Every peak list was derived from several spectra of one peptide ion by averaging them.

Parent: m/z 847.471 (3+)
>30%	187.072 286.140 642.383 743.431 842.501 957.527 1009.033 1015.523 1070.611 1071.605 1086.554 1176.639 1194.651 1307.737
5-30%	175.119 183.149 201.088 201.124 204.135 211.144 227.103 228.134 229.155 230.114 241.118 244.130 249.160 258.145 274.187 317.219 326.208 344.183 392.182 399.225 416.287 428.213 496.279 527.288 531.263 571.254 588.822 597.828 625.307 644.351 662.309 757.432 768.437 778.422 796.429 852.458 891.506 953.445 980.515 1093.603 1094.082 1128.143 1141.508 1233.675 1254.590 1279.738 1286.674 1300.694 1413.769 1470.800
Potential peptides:
  DAVLGGVRPDLTLYLDVTPEVGLK [99%]
Modifications: none
Chemical formula: C115H190N28O36
Explained intensity: 60%
Bond coverage: 15 of 23
Annotation:
317.219: y3
416.287: y4
642.383: y6
743.431: y7
842.501: y8
957.527: y9
1070.611: y10
1233.675: y11
1071.605: y20²⁺
1128.143: y21²⁺
187.072: b2
286.140: b3
399.225: b4
768.437: b8
980.515: b10
1093.603: b11
1194.651: b12
597.828: b12²⁺
1307.737: b13
1470.800: b14
1176.639: b12-H2O
588.822: b12-H2O²⁺
258.145: a3
1279.738: a13
201.124: int. VT
227.103: int. PE
228.134: int. LGG
392.182: int. YLD
496.279: int. PEVGL

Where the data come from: The sample material stems from Escherichia coli. Fragmentation was done with HCD.